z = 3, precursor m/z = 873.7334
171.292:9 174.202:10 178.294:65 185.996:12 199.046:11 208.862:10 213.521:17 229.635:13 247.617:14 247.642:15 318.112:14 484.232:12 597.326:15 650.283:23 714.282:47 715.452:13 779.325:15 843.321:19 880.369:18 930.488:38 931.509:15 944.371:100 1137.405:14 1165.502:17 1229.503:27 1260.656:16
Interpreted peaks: 714.282 (y6) | 843.321 (y7) | 944.371 (y8) | 1229.503 (y11) | 930.488 (b9) | 650.283 (y6-CH4SO) | 779.325 (y7-CH4SO) | 880.369 (y8-CH4SO) | 1165.502 (y11-CH4SO) | 318.112 (int(EMG)) | 597.326 (int(PDSLAI))
Proposed sequence: YGLPDSLAILSEMGEVTEGM[+15.9949]M[+15.9949]DTK
Posterior probability: 60%

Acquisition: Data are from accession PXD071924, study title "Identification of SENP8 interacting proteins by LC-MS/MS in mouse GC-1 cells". The sample material stems from Mus musculus. Digestion protease: trypsin. Instrument for these spectra: Orbitrap Fusion Lumos. These are deconvoluted peaks, so an ion of higher charge, the precursor included, can appear at its 1+ m/z.